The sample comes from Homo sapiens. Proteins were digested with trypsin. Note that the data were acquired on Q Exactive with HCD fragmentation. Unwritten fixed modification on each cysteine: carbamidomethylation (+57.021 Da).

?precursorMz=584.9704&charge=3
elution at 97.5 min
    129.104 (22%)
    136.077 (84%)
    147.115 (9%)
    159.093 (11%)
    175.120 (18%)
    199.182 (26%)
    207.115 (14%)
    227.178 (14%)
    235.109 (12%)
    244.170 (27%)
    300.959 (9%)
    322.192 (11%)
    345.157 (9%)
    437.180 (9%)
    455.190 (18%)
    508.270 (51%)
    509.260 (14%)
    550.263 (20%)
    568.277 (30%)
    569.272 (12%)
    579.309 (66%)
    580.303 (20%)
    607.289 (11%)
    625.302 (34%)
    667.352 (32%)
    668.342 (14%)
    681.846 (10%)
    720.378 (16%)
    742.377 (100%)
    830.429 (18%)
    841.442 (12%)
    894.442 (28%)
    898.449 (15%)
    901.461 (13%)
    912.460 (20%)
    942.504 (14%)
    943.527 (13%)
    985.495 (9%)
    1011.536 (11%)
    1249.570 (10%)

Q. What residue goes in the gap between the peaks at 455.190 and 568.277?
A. Difference 113.087, in line with leucine or isoleucine (L/I) (residue mass 113.084).

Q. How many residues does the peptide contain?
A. 15 residues long.

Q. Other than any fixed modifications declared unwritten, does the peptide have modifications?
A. Modifications to report: none.

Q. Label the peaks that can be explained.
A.
136.08	Y immonium
159.09	W immonium
175.12	y1
207.12	int(YA-CO)
235.11	int(YA)
322.19	y2
437.18	b4-H2O
455.19	b4
508.27	y3
550.26	b5-H2O
568.28	b5
579.31	y4
667.35	b6
742.38	y5
841.44	y6
894.44	b9-H2O
898.45	y7
912.46	b9
985.50	y8
1011.54	b10

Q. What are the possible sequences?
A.
1. DTHTLVTSGVYAWFR, probability 99%

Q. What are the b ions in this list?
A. b4, b5, b6, b9 and b10.